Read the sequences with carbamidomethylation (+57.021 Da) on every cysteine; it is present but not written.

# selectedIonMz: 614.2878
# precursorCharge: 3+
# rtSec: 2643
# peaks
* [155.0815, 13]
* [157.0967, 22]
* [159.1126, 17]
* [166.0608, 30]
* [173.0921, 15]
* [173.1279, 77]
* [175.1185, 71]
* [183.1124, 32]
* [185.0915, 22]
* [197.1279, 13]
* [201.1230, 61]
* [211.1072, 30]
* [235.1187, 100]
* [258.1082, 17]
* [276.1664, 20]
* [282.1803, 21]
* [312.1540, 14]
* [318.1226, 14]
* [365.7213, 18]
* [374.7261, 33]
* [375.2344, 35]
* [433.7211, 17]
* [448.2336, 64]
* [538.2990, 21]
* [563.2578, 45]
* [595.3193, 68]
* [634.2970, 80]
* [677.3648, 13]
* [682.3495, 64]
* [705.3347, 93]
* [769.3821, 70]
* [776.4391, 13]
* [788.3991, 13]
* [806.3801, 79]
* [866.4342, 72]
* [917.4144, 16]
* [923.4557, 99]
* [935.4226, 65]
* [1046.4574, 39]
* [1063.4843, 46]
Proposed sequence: VTVGDQNGM[+15.9949]GPSSGYVTR (prob. 99%)
Mods: oxidation on M9; Molecular formula: C75H121N23O29S; Calculated mass: 1839.8421 Da; Mass error: -0.3 ppm; Matched intensity: 48%; Protein match: Synaptosomal-associated protein (Q8T3S4); Precursor neutral mass: 1839.842 Da; Residues whose order the peaks leave open: V1-T2, V3-M9
What each peak is: int. GP = 155.0815 | int. VG = 157.0967 | a2 = 173.1279 | y1 = 175.1185 | b2-H2O = 183.1124 | int. PS = 185.0915 | b2 = 201.1230 | y2 = 276.1664 | b3-H2O = 282.1803 | y3 = 375.2344 | y8++ = 433.7211 | y4 = 538.2990 | y5 = 595.3193 | y6 = 682.3495 | y7 = 769.3821 | y8 = 866.4342 | y9 = 923.4557

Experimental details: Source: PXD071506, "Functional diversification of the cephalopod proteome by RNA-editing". The study covers Homo sapiens and Doryteuthis pealeii. Enzyme used for proteolysis: trypsin. Tandem mass spectra were obtained on Orbitrap Exploris 480 by means of HCD fragmentation.